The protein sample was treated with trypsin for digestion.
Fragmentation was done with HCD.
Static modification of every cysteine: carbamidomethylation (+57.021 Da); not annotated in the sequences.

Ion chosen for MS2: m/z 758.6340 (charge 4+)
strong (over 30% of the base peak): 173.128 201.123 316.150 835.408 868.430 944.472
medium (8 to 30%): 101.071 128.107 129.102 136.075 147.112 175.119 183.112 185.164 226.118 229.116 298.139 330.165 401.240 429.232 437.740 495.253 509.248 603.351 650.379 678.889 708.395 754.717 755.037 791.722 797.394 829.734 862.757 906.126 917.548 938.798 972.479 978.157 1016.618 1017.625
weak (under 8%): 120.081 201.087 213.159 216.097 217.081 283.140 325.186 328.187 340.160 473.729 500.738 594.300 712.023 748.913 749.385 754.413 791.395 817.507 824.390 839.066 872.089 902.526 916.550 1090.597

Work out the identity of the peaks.
175.12 (y1); 603.35 (y5); 437.74 (y7²⁺); 495.25 (y8²⁺); 712.02 (y17³⁺); 797.39 (y19³⁺); 835.41 (y20³⁺); 868.43 (y21³⁺); 906.13 (y22³⁺); 944.47 (y23³⁺); 978.16 (y24³⁺); 201.12 (b2); 316.15 (b3); 429.23 (b4); 972.48 (y8-NH3); 183.11 (b2-H2O); 298.14 (b3-H2O); 173.13 (a2); 401.24 (a4); 185.16 (LV-CO internal); 213.16 (LV internal); 217.08 (TD internal); 229.12 (DL internal); 328.19 (DLV internal); 330.17 (TDL internal); 101.07 (Q immonium)

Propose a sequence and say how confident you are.
1. VTDLVNQQQTLEEKMREDRDSLVER, probability 0.99

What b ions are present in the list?
b2, b3 and b4.

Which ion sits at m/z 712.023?
The peak at m/z 712.023 belongs to y17³⁺, i.e. the last 17 residues (QTLEEKMREDRDSLVER), charge 3+.

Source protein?
Outer dense fiber protein 2 (ODF2, Q5BJF6), residues 469 to 493.